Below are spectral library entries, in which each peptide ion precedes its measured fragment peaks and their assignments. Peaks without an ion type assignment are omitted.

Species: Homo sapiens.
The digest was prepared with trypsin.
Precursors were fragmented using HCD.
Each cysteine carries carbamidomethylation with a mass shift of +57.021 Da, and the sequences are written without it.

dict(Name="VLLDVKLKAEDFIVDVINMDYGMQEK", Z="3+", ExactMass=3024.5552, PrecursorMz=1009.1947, mz_array=[120.081, 129.103, 185.165, 187.108, 213.160, 215.103, 258.145, 263.103, 314.172, 326.244, 328.187, 342.203, 386.204, 387.188, 404.214, 427.256, 441.271, 512.345, 535.255, 540.339, 592.278, 755.340, 781.520, 849.988, 870.367, 1001.408, 1115.450, 1228.535, 1327.602, 1371.791, 1372.793, 1442.628, 1541.693], intensity_array=[12, 22, 100, 12, 80, 13, 10, 9, 17, 9, 19, 18, 17, 21, 12, 17, 30, 9, 15, 13, 33, 50, 13, 10, 30, 25, 45, 28, 9, 9, 10, 17, 9], annotation=["imm(F)", "y1-H2O", "a2", "int(DV-CO)", "b2", "int(DV)", "y2-H2O", "int(DF)", "int(VDV)", "b3", "int(LDV)", "int(LLD)", "y3-H2O", "y3-NH3", "y3", "int(IVDV)", "b4", "a5", "y4", "b5", "y5", "y6", "b7", "b15++", "y7", "y8", "y9", "y10", "y11", "b12", "b12 iso1", "y12", "y13"])
Certainty: very high, 99%

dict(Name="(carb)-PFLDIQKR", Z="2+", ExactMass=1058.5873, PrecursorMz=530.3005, mz_array=[120.081, 141.066, 175.119, 260.139, 288.134, 303.214, 386.738, 460.271, 544.356, 642.356, 659.383, 755.439, 772.467, 902.512, 919.536], intensity_array=[7, 75, 24, 17, 40, 7, 10, 7, 58, 8, 96, 6, 100, 6, 73], annotation=["imm(F)", "b1", "y1", "a2", "b2", "y2", "y6++", "y7++", "y4", "y5-NH3", "y5", "y6-NH3", "y6", "y7-NH3", "y7"])
Certainty: very high, 99%